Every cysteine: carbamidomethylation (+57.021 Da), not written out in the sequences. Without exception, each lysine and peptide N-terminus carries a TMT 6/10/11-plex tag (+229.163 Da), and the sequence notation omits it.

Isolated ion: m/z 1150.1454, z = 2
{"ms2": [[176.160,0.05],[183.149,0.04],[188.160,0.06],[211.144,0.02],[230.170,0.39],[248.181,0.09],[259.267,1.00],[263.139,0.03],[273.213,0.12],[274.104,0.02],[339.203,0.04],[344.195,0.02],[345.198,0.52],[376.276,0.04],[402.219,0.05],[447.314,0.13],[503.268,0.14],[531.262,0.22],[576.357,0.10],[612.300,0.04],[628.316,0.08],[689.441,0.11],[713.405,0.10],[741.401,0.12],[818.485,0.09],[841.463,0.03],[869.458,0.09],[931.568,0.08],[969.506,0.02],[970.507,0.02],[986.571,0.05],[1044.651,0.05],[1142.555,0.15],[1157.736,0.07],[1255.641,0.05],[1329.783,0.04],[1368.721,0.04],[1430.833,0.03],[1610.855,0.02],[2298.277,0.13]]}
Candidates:
#1 N[Deamidated]GEPIQTGDLLLEIEKA - confident
Formula: C96[13C]8H173N21[15N]2O34; Calculated mass: 2298.2724 Da; Mass error: +1.7 ppm; Share of listed intensity explained: 64%; Bond coverage: 14 of 16; Observed mass: 2298.276 Da
Peak labels:
int(PI-CO): 183.149
int(PI): 211.144
cleaved tag: 230.170
int(TGD): 274.104
int(PIQ): 339.203
b1+: 345.198
b2+: 402.219
y2+: 447.314
a3+: 503.268
b3+: 531.262
y3+: 576.357
int(PIQTGD): 612.300
b4+: 628.316
y4+: 689.441
a5+: 713.405
b5+: 741.401
y5+: 818.485
a6+: 841.463
b6+: 869.458
y6+: 931.568
b7+: 970.507
y7+: 1044.651
b9+: 1142.555
y8+: 1157.736
b10+: 1255.641
y10+: 1329.783
b11+: 1368.721
y11+: 1430.833
b13+: 1610.855

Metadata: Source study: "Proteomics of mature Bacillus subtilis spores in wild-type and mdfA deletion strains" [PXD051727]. Source species: Bacillus subtilis PY79. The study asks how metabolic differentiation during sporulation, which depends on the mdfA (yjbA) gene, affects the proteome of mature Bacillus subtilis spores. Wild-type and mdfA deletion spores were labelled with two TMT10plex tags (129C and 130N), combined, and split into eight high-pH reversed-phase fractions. Cleaved with trypsin. Acquisition instrument: Orbitrap Fusion.